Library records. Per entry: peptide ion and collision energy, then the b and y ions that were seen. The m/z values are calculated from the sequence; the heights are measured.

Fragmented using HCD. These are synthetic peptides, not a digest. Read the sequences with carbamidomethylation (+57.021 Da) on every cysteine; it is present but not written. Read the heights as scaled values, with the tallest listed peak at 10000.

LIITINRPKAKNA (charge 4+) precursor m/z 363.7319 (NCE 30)
204.098   1000 [y2];
227.175   1600 [b2];
332.193   700 [y3];
340.259   200 [b3];
371.556   300 [y10+++];
392.743   100 [y7++];
403.230   300 [y4];
409.251   300 [y11+++];
449.764   1899 [y8++];
506.307   3701 [y9++];
556.830   10000 [y10++];
613.372   1500 [y11++];
628.378   500 [y6];
784.479   100 [y7];
898.522   800 [y8];
1011.606   100 [y9]

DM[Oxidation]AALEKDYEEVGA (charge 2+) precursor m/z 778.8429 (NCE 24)
147.076   1300 [y2];
246.145   2600 [y3];
263.070   2400 [b2];
334.107   2300 [b3];
375.187   400 [y4];
405.144   2600 [b4];
504.230   200 [y5];
518.228   1400 [b5];
527.232   300 [b9++];
591.753   2400 [b10++];
647.271   2700 [b6];
656.274   10000 [b11++];
705.808   2200 [b12++];
734.319   900 [b13++];
775.365   200 [b7];
890.392   500 [b8];
910.415   600 [y8];
1039.458   900 [y9];
1053.456   800 [b9];
1152.542   800 [y10];
1182.498   1400 [b10];
1223.579   400 [y11];
1294.616   500 [y12];
1311.541   4199 [b11];
1410.609   200 [b12]

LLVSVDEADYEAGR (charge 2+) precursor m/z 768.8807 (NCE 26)
227.175   7500 [b2];
232.140   400 [y2];
303.178   600 [y3];
326.244   1801 [b3];
413.276   2400 [b4];
432.220   500 [y4];
512.344   800 [b5];
562.746   300 [y10++];
595.283   1300 [y5];
606.262   400 [y11++];
627.371   200 [b6];
655.797   6001 [y12++];
710.310   1300 [y6];
712.339   600 [y13++];
756.414   100 [b7];
781.348   2100 [y7];
910.390   2100 [y8];
942.478   100 [b9];
1025.417   10000 [y9];
1124.485   3701 [y10];
1211.517   7002 [y11];
1310.586   2600 [y12]

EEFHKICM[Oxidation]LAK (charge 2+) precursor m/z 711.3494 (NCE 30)
147.113   6001 [y1];
218.150   6499 [y2];
259.092   5400 [b2];
331.234   2500 [y3];
508.773   8901 [y8++];
543.220   4900 [b4];
546.236   1200 [b8++];
582.307   7300 [y9++];
602.778   900 [b9++];
638.300   7700 [y5];
646.828   2300 [y10++];
671.315   3701 [b5];
751.384   6802 [y6];
784.399   2400 [b6];
879.479   10000 [y7];
944.429   700 [b7];
1016.538   3501 [y8];
1275.586   800 [b10]